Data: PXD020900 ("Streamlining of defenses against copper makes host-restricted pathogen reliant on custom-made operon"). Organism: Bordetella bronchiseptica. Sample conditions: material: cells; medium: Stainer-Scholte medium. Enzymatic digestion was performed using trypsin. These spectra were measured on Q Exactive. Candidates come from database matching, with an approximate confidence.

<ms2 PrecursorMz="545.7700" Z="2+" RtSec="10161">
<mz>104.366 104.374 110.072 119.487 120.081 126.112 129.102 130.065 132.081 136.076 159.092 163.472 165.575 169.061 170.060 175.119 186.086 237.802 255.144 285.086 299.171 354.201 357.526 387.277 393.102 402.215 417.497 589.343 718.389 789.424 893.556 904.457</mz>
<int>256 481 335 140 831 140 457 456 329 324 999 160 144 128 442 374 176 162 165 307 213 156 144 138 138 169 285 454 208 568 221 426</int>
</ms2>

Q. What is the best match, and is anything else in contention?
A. WDAEGIFPR, probability 99%

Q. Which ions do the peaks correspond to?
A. immonium W = 159.092, immonium F = 120.081, y7 = 789.424, y5 = 589.343, y8 = 904.457, y1 = 175.119, y6 = 718.389, y3-NH3 = 402.215, y2-NH3 = 255.144